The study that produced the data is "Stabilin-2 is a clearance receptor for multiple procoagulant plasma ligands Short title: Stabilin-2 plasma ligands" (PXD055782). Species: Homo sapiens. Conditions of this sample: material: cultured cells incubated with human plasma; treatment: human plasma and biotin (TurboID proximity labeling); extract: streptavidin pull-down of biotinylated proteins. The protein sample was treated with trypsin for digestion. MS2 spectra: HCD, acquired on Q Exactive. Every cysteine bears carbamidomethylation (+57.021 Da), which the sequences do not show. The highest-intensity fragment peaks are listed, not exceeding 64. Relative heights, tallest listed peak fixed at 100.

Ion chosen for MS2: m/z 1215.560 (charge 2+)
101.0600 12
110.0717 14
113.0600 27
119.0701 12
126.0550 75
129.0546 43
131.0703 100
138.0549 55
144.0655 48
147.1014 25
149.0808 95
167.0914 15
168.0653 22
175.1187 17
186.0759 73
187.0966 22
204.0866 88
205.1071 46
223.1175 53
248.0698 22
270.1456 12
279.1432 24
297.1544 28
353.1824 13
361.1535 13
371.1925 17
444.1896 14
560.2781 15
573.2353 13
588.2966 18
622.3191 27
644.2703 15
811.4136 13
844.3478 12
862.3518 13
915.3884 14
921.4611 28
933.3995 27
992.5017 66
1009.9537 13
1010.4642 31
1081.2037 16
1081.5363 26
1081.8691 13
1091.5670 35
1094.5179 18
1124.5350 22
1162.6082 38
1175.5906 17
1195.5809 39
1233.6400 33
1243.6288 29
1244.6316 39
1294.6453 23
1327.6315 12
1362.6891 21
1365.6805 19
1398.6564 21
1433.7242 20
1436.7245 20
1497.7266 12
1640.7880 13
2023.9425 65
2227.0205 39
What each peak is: {"175.1187": "y1", "921.4611": "y8", "992.5017": "y9", "1091.5670": "y10", "1162.6082": "y11", "1233.6400": "y12", "1362.6891": "y13", "1433.7242": "y14", "248.0698": "b2", "361.1535": "b3", "862.3518": "b8", "933.3995": "b9", "444.1896": "b4-H2O", "573.2353": "b5-H2O", "644.2703": "b6-H2O", "844.3478": "b8-H2O", "915.3884": "b9-H2O", "138.0549": "HexNAc fragment oxonium", "144.0655": "HexNAc fragment oxonium", "168.0653": "HexNAc-2H2O oxonium", "186.0759": "HexNAc-H2O oxonium", "204.0866": "HexNAc oxonium", "2023.9425": "Y0", "2227.0205": "Y1", "371.1925": "int. EAAV"}
Call: SCLTEAEAAVATQETSTVR plus O-linked sugar of composition HexNAc2 (+406.159 Da), site not determined, 0.90